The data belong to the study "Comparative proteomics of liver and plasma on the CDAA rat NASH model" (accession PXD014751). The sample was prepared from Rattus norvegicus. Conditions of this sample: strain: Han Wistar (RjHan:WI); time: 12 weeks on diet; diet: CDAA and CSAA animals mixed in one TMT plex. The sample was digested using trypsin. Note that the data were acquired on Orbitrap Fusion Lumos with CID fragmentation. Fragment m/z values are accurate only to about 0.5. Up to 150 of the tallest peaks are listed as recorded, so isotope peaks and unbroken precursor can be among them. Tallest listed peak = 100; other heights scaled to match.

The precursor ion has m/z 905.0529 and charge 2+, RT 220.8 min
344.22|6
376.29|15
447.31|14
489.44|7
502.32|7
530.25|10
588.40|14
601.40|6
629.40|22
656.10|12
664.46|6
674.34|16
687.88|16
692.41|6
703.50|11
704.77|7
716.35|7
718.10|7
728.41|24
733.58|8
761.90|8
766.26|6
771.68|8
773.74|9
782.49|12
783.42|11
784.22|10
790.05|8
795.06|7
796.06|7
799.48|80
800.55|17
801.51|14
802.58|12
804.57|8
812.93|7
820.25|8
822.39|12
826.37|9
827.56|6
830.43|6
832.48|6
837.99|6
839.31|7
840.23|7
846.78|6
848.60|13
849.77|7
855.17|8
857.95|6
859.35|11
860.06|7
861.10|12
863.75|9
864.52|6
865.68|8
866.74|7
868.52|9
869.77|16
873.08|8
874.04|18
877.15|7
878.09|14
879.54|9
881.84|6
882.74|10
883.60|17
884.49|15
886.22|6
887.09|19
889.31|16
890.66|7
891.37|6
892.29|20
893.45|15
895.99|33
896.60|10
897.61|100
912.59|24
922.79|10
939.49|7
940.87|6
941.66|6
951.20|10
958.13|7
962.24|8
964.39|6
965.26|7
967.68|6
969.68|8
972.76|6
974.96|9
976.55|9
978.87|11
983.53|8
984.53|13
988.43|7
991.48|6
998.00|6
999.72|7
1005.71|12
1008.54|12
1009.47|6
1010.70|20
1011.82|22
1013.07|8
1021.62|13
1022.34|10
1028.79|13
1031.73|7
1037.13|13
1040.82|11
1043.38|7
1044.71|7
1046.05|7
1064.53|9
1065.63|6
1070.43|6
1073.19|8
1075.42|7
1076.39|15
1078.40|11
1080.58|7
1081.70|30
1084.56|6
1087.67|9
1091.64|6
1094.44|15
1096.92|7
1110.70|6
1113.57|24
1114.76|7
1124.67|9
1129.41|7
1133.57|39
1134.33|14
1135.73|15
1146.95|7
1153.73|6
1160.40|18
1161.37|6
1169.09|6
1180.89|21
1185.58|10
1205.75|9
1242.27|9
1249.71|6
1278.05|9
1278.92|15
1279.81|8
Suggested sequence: (tmt)-NWVVAIPPDVLK(tmt)
Estimated confidence: secure
Chemical formula: C81[13C]8H143N17[15N]2O20; Calculated monoisotopic mass: 1808.0966 Da; Error: -2.9 ppm; Matched intensity: 28%; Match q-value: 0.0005; Protein match: Mitochondrial carnitine/acylcarnitine carrier protein (Slc25a20, P97521); Residues: 223-234; Protein's organism: Rattus norvegicus; Specificity: one end was not made by the enzyme; Order not fixed by the main ion series: none
Interpreted peaks:
897.61	y6+
799.48	b5+
895.99	prec-H2O++
1081.70	y8+
728.41	b4+
912.59	b6+
629.40	b3+
1180.89	y9+
1010.70	y7+
800.55	y5+
376.29	y1+
588.40	y3+
782.49	b5-NH3+ or y5-H2O+
703.50	y4+
530.25	b2+
879.54	y6-H2O+
1279.81	y10+
489.44	y2+
502.32	a2+
601.40	a3+
344.22	b1+